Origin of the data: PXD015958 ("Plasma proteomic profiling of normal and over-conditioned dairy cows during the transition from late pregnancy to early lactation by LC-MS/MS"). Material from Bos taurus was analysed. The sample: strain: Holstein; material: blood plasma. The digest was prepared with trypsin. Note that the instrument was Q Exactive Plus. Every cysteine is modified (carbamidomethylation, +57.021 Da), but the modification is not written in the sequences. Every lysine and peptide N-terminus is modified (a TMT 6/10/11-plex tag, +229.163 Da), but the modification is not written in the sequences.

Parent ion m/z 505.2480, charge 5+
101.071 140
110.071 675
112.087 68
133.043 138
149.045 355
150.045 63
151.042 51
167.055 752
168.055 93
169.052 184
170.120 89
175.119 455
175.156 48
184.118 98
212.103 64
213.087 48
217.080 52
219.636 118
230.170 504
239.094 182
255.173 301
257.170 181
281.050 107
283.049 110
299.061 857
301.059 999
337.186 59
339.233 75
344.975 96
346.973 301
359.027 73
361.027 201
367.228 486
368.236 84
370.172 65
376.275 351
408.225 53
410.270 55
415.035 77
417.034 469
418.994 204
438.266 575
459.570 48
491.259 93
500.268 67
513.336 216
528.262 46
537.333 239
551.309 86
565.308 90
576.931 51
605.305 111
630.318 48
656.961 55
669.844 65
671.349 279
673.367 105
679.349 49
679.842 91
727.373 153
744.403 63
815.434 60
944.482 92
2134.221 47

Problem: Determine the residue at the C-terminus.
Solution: Lysine [K].

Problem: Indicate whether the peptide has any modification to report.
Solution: No, none.

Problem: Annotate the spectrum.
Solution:
376.275  y1
513.336  y2
257.170  y2 2+
673.367  y3
337.186  y3 2+
744.403  y4
815.434  y5
408.225  y5 2+
944.482  y6
605.305  y8 2+
576.931  y13 3+
367.228  b1
184.118  b1 2+
438.266  b2
219.636  b2 2+
537.333  b3
727.373  y4-NH3
528.262  y7-NH3 2+
339.233  a1
410.270  a2
101.071  imm(Q)
110.071  imm(H)
133.043  imm(C(cam))
230.170  intact tag

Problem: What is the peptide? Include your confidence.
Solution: HAVQETDDTSHQEAACHK
Posterior probability: 0.99
Other candidates: none found

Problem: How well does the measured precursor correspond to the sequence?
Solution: The m/z calculates to 505.2477, so the error is +0.6 ppm.